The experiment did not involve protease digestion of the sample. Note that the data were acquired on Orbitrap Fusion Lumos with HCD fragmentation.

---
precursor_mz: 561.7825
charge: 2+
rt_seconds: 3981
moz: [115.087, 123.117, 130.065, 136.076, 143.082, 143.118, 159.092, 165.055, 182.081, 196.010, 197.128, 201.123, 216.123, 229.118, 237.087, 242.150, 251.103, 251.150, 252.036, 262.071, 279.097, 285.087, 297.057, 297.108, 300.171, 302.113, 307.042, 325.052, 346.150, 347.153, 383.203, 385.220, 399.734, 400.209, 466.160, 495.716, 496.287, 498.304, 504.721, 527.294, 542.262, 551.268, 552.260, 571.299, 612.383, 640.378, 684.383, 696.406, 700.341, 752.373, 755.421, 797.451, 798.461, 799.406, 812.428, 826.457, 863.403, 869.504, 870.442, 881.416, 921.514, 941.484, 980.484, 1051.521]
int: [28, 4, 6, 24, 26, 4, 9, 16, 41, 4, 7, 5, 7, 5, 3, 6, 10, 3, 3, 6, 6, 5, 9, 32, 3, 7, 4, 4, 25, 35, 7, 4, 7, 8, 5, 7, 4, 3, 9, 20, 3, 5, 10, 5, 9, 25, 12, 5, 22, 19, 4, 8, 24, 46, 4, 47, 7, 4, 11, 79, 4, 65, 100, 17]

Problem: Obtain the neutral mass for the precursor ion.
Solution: Multiplying (m/z − 1.00728) by 2 gives a neutral mass of 1121.550 Da.

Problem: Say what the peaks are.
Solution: 980.484 -> y7, 881.416 -> y6, 941.484 -> b8, 826.457 -> b7, 182.081 -> y1, 297.108 -> y2, 115.087 -> a2, 143.082 -> b2, 640.378 -> b6, 136.076 -> imm. Y, 798.461 -> a7, 527.294 -> b5, 752.373 -> y5, 1051.521 -> y8, 612.383 -> a6, 159.092 -> imm. W, 302.113 -> int WD, 863.403 -> y6-H2O, 279.097 -> y2-H2O, 242.150 -> b3, 571.299 -> int RLWD, 229.118 -> int VE, 201.123 -> int VE-CO, 385.220 -> int VER, 498.304 -> int VERL, 300.171 -> int LW

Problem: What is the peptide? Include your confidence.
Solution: AAVERLWDY (0.99)

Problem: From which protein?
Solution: Coagulation factor VIII (F8, P00451), residues 1720 to 1728.